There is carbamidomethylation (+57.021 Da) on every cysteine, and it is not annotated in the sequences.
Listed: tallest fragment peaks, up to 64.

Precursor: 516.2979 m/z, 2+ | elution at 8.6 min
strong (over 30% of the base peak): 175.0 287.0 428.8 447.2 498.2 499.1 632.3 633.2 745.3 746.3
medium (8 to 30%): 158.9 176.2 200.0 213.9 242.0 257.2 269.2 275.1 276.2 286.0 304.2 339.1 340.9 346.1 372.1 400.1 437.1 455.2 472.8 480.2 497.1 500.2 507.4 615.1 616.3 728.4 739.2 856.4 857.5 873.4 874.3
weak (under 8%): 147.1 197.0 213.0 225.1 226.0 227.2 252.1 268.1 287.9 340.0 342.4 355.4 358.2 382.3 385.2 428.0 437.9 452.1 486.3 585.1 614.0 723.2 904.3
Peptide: SAQLNATAKK
Est. probability: 0.99
Mods: none
Formula: C43H78N14O15
Calculated mass: 1030.5771 Da
Error: +4.0 ppm
Matched intensity: 50%
Cleavages seen: 8 of 9
Protein match: 23S rRNA (guanosine-2'-O-)-methyltransferase RlmB (rlmB, P63179)
Location: 131-140
Organism: Escherichia coli
Explained peaks: 147.1 is y1, 158.9 is b2, 275.1 is y2, 287.0 is b3, 346.1 is y3, 372.1 is a4, 400.1 is b4, 437.1 is y8^2+, 447.2 is y4, 472.8 is y9^2+, 497.1 is b5-NH3, 507.4 is precursor-H2O^2+, 585.1 is b6, 632.3 is y6, 633.2 is y6 M+1, 739.2 is b8-H2O, 745.3 is y7, 746.3 is y7 M+1, 856.4 is y8-NH3, 873.4 is y8, 874.3 is y8 M+1

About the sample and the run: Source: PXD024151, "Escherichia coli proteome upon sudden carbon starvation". Sample: Escherichia coli. Experimental condition: material: cells. Protease: trypsin. Precursors were fragmented using CID; instrument: LTQ Orbitrap Elite. The fragment scans are low resolution (about ±0.5 m/z).